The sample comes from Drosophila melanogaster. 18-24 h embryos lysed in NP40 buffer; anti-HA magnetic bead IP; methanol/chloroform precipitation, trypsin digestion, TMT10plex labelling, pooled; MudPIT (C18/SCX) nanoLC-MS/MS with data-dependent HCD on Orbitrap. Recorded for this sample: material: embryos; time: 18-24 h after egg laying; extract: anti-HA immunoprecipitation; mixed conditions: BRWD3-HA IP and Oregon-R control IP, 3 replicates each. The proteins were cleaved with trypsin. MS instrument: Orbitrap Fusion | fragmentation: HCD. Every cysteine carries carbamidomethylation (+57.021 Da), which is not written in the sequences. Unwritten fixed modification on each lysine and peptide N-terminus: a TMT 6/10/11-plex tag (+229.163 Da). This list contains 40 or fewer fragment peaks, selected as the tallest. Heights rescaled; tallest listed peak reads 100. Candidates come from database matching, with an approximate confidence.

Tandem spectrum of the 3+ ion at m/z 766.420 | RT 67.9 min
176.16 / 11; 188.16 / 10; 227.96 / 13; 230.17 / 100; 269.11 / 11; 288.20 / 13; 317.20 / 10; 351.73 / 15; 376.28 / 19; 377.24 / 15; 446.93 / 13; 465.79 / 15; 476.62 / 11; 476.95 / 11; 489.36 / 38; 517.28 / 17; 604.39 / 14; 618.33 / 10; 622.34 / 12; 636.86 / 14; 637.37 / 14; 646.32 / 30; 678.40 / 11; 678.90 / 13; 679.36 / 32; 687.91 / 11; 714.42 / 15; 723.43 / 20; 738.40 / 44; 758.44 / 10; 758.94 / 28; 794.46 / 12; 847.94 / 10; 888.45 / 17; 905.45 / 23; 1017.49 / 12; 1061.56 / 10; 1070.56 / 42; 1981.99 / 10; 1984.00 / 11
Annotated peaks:
ion	m/z
whole tag	230.17
b1	317.20
y1	376.28
y2	489.36
b3	517.28
y3	604.39
a4	618.33
b4	646.32
b6	888.45
b7	1017.49
First choice: SAEEIEEFGKDDLK
Confidence: 99%
Modifications: only the fixed ones | Bond coverage: 8 of 13 | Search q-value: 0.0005 | Precursor neutral mass: 2296.238 Da | Termini: one end was not made by the enzyme | Residues whose order the peaks leave open: A2-E3, I5-E6, F8-D11